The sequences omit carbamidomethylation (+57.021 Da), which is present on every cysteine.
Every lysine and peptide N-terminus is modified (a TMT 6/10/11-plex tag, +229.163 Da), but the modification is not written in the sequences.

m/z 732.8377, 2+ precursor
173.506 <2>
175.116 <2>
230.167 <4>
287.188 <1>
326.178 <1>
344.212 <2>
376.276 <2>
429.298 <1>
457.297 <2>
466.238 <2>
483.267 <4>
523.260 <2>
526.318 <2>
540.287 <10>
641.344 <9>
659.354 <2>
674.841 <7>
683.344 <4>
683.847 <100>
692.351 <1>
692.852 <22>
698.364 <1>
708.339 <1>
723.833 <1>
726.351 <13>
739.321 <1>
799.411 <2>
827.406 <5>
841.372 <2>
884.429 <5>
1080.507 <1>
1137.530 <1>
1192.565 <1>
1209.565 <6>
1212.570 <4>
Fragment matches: y1+ +R (175.116) | y5+ (483.267) | y6+ +G (540.287) | y8+ +GE (726.351) | y9+ +D (841.372) | b1+ +G (287.188) | b2+ +G (344.212) | b3+ +L (457.297) | b5+ +S(+79.97)D (739.321) | y5-NH3+ (466.238) | y6-NH3+ (523.260) | y8-H2O+ (708.339) | y12-H3PO4+ (1080.507) | b4-H3PO4+ (526.318) | b5-H3PO4+ (641.344) | b6-H3PO4+ (698.364) | b7-H3PO4+ (827.406) | b8-H3PO4+ (884.429) | b12-H3PO4+ (1192.565) | a3+ (429.298) | precursor-H3PO4++ (683.847) | precursor-H2O++ (723.833)
Suggested sequence: GGLS(+79.97)DGEGPPGGR
Match confidence: 99%
PTMs: phosphorylation on S4 | Molecular formula: C54[13C]4H95N17[15N]O24P | Mass error: -0.0 ppm | Bond coverage: 8 of 12 | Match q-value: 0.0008 | Protein match: Synaptic vesicle glycoprotein 2A (SV2A, Q7L0J3) | Location: 124-136 | Protein's organism: Homo sapiens | Measured neutral mass: 1463.661 Da | Order not fixed by the main ion series: G6-E7, P9-G12

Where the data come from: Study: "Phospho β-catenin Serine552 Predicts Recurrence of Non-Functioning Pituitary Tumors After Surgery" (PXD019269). Sample source (organism): Homo sapiens. Phosphoproteomic comparison of non-functioning pituitary neuroendocrine tumours grouped as non-invasive/non-recurrent, invasive and recurrent, aiming to find phosphorylation markers of recurrence after surgery. Tumour lysates were pooled per subgroup, TMT 4-plex labelled, combined, fractionated into 12 fractions and each fraction run in duplicate. Recorded for this sample: material: pituitary tumour tissue; clinical group: non-functioning pituitary tumour; extract: TiO2 phosphopeptide enrichment; tmt channels: non-invasive/non-recurrent (126), invasive (127, 129), recurrent (130); fraction: bRPLC fraction 2. Digest: trypsin. Spectra were recorded on LTQ Orbitrap using HCD fragmentation.